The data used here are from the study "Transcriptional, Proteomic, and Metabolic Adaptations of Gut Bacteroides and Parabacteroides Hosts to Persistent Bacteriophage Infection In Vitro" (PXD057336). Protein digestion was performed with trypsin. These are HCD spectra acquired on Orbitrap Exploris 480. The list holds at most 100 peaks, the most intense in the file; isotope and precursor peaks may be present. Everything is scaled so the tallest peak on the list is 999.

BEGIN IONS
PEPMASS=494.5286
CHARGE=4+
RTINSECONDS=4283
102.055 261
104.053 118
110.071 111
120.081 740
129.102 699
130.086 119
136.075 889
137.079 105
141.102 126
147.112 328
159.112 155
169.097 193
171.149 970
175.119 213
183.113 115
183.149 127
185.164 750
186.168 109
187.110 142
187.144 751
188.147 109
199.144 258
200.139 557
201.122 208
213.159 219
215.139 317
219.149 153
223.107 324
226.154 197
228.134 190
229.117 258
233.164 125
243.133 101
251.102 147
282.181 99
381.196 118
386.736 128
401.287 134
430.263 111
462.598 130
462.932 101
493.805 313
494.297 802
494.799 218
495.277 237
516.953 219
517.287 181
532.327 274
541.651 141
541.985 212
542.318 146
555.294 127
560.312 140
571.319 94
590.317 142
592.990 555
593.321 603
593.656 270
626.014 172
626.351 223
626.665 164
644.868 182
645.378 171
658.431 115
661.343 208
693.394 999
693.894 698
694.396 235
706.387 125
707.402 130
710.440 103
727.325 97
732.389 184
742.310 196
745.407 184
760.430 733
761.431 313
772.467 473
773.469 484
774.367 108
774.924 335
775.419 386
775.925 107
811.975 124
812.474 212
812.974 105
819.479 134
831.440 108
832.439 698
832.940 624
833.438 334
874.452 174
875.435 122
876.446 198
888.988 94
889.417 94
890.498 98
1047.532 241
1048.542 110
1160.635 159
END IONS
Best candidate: VVIDYPKIEEEKMIIR (confidence 99%)
Mods: none; Calculated monoisotopic mass: 1974.0860 Da; Error: -0.3 ppm; Taxon: Bacteroides intestinalis; Order taken from the database: I8-K12
Explained peaks: y11^2 = 693.394, a2 = 171.149, imm(Y) = 136.075, y13^2 = 832.439, y11^2+i = 693.894, y13^2+i = 832.940, y14^3+i = 593.321, y14^3 = 592.990, y12^2+i = 775.419, y12^2 = 774.924, y13^2+2i = 833.438, y4 = 532.327, y14^3+2i = 593.656, imm(E) = 102.055, b2 = 199.144, y11^2+2i = 694.396, y15^3+i = 626.351, y12^3 = 516.953, y1 = 175.119, y10^2 = 644.868, y12^3+i = 517.287, y15^3 = 626.014, y9 = 1160.635, b5 = 590.317, y3 = 401.287, y11^3 = 462.598, y13^3 = 555.294, imm(M) = 104.053, y12^2+2i = 775.925, imm(Y)+i = 137.079, y11^3+i = 462.932, y14^2 = 888.988